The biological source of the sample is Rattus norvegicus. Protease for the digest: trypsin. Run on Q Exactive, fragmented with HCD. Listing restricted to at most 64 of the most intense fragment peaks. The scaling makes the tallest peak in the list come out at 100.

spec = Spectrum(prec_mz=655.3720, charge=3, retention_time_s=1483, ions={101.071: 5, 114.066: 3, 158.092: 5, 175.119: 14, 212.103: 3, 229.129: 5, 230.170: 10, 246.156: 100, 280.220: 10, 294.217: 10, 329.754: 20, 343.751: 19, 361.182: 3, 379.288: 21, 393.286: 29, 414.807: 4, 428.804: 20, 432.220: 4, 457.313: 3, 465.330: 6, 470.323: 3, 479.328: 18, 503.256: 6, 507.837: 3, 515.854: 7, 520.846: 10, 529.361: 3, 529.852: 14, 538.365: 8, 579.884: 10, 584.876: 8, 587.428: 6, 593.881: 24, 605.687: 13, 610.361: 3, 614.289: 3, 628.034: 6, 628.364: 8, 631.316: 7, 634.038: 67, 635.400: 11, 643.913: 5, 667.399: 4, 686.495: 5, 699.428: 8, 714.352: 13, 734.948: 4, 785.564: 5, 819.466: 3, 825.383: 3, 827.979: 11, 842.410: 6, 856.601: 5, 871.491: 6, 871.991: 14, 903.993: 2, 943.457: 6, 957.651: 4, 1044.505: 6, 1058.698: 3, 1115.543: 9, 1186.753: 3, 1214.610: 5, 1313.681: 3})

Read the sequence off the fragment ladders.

The precursor sits at m/z 655.3720 with charge 3+, so the neutral mass is 1963.094 Da.

y series (read from the C-terminus; start 19.018, water plus a proton):
y1 175.119: +156.101 = R
y2 246.156: +71.037 = A
y3 361.182: +115.026 = D
y4 432.220: +71.038 = A
y5 503.256: +71.036 = A
y6 631.316: +128.060 = Q
Last y -> MH+ (whole peptide): 1332.79 = an open gap

With a proton (1.007) as the starting point, the b ladder from the N-terminus reads:
b1 587.428: +586.421 = K(+229.16) with the terminal +229.16
b2 686.495: +99.067 = V
b3 785.564: +99.069 = V
b4 856.601: +71.037 = A
b5 957.651: +101.050 = T
b6 1058.698: +101.047 = T
b7 1186.753: +128.055 = Q

The complement of y 631.316 lies 147.04 from b 1186.753: M(+15.99)

Match = (tmt)-K(tmt)VVATTQM(ox)QAADAR, mass (calc.) = 1963.093 Da.

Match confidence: high, 99%
Labelled peaks:
246.156  y2
634.038  precursor-CH4SO(3+)
393.286  b3(2+)
593.881  b7(2+)
428.804  b4(2+)
343.751  b2(2+)
479.328  b5(2+)
175.119  y1
529.852  b6(2+)
714.352  y7-CH4SO
294.217  b1(2+)
230.170  tag ion
520.846  b6-H2O(2+)
1115.543  y11-CH4SO
584.876  b7-H2O(2+)
631.316  y6
587.428  b1
503.256  y5
943.457  y9-CH4SO
1044.505  y10-CH4SO
842.410  y8-CH4SO
856.601  b4
229.129  y2-NH3
785.564  b3
158.092  y1-NH3
101.071  immonium Q
1214.610  y12-CH4SO
686.495  b2
957.651  b5
667.399  b8(2+)
432.220  y4
1186.753  b7
470.323  b5-H2O(2+)
1058.698  b6
614.289  y6-NH3
1313.681  y13-CH4SO
361.182  y3